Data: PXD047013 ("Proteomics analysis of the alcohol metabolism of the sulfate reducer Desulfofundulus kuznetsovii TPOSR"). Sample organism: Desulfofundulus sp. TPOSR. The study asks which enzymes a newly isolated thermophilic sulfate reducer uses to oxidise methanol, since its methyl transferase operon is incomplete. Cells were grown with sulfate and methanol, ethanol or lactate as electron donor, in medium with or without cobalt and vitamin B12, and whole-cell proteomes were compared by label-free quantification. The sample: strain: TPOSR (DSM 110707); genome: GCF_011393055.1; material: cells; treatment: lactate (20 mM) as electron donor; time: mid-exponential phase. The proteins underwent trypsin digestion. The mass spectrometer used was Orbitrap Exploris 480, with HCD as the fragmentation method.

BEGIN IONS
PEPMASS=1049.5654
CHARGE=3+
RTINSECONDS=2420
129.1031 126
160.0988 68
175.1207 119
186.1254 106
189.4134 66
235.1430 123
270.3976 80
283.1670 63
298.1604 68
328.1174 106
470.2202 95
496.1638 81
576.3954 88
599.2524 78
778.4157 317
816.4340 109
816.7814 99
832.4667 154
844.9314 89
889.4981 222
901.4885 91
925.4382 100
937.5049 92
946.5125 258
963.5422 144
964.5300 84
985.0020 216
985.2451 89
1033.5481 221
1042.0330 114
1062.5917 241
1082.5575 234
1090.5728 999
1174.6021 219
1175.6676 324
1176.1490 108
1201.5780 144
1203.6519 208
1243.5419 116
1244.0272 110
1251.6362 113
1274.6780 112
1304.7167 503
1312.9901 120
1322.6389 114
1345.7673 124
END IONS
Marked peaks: 175.12 [y1]; 328.12 [internal PDD]; 576.40 [b5]; 832.47 [y8]; 844.93 [b17++]; 889.50 [y9]; 946.51 [y10]; 963.54 [b10]; 1033.55 [y11]; 1062.59 [b11]; 1090.57 [y12]; 1175.67 [b12]; 1203.65 [y13]; 1274.68 [y14]; 1304.72 [b13]
Putative peptide: HLLVLSGGGEVIEPDDGIAAIGSGGPYALAAAR
Conf.: strong
Modifications: none
Calculated monoisotopic mass: 3145.6408 Da
Matched intensity: 51%
Observed mass: 3145.674 Da
Residues the ladder does not order: H1-L5, S6-E10, P14-G17, I18-A19, P26-A32